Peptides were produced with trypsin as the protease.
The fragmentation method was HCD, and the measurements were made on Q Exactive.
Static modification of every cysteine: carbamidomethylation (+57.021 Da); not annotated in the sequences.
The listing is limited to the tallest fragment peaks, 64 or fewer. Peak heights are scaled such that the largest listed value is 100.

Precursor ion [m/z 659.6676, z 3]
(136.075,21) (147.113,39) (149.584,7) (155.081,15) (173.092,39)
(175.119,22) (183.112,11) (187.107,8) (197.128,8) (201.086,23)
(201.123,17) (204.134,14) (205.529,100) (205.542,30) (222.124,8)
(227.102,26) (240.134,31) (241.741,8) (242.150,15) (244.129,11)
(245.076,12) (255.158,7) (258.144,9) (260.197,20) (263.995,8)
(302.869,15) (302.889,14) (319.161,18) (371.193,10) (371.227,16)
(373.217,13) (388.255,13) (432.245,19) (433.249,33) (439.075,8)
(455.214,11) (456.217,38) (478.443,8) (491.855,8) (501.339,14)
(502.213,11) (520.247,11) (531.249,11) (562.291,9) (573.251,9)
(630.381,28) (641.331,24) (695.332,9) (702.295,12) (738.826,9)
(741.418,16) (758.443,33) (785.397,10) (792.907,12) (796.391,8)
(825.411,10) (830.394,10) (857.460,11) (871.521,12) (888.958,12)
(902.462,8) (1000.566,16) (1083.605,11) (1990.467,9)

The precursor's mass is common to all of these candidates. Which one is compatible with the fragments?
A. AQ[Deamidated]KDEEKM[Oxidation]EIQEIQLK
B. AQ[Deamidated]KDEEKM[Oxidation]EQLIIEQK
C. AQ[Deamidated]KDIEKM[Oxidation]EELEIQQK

Candidate A. A count of matched b and y ions gives 14 for A, 9 for B and 4 for C.

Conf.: 98%
Fragment annotation: 147.113 [y1], 260.197 [y2], 388.255 [y3], 501.339 [y4], 630.381 [y5], 758.443 [y6], 871.521 [y7], 1000.566 [y8], 888.958 [y14(2+)], 201.086 [b2], 573.251 [b5], 702.295 [b6], 830.394 [b7], 738.826 [b12(2+)], 371.227 [y3-NH3], 741.418 [y6-NH3], 1083.605 [y9-CH4SO], 173.092 [a2], 371.193 [int. EIQ], 502.213 [int. Q[Deamidated]KDE]